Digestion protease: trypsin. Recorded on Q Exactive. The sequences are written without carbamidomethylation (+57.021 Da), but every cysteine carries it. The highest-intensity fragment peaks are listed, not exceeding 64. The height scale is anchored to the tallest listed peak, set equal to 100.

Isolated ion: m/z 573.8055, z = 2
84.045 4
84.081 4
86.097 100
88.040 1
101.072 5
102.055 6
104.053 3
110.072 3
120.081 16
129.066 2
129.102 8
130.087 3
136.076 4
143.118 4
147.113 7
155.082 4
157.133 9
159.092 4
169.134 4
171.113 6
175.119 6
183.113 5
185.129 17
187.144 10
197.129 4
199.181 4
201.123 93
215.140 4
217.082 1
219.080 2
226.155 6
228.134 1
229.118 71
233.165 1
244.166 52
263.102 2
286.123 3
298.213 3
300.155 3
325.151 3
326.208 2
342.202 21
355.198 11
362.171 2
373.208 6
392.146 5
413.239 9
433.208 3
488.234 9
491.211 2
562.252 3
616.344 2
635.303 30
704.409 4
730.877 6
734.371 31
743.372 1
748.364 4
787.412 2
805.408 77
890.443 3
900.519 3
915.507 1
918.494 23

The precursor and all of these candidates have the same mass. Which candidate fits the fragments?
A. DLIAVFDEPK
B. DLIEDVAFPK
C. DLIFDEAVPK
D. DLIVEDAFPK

A, namely DLIAVFDEPK. The counts of b and y ions that match are 11 for A, 6 for B, 6 for C and 6 for D.

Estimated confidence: almost certain, 99%
Peak identities:
147.113,y1
244.166,y2
373.208,y3
488.234,y4
635.303,y5
734.371,y6
805.408,y7
918.494,y8
229.118,b2
342.202,b3
413.239,b4
129.102,y1-18
130.087,y1-17
226.155,y2-18
355.198,y3-18
88.040,a1
201.123,a2
143.118,internal AV-28
157.133,internal IA-28
171.113,internal AV
185.129,internal IA
263.102,internal FD
298.213,internal LIA
362.171,internal VFD
392.146,internal FDE
433.208,internal AVFD
491.211,internal VFDE
84.045,imm. E-18
84.081,imm. K-17
86.097,imm. L/I
102.055,imm. E
120.081,imm. F